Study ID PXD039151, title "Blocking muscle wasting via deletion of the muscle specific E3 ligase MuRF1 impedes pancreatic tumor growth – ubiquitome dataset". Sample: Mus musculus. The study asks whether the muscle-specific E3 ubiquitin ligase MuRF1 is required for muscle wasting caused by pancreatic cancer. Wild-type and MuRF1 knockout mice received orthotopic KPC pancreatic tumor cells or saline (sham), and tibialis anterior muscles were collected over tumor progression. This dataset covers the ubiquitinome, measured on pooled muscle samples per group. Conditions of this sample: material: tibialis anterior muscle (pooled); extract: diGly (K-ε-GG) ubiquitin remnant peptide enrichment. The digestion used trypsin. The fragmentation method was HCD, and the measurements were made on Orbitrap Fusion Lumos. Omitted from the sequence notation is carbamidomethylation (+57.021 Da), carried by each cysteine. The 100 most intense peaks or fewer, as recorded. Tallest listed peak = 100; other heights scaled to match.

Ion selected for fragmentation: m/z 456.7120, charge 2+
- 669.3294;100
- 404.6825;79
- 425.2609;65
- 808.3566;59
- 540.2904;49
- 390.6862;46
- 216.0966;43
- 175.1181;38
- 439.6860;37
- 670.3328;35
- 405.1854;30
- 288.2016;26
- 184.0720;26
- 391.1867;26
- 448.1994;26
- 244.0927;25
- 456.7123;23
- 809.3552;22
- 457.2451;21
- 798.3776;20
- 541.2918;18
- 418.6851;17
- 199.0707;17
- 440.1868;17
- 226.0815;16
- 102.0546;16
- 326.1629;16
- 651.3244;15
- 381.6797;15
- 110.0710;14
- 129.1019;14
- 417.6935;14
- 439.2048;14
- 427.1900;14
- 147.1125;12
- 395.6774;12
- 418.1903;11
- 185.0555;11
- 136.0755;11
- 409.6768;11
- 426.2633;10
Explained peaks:
y1 +R 175.1181
y2 +L 288.2016
y3 +H 425.2609
y4 +D 540.2904
y5 +E 669.3294
y6 +E 798.3776
b2 +NE 244.0927
y5-H2O 651.3244
y5-H2O++ 326.1629
y6-H2O++ 390.6862
b2-H2O 226.0815
a2 216.0966
precursor-NH3++ 448.1994
precursor++ 456.7123
imm(E) 102.0546
imm(H) 110.0710
y6-H2O++ isotope 391.1867
y3 isotope 426.2633
y4 isotope 541.2918
y5 isotope 670.3328
Potential peptides:
1) NEEDHLR: confident, 99%
Error: -0.3 ppm
Bonds covered: 6 of 6
Measured neutral mass: 911.409 Da
Order taken from the database: none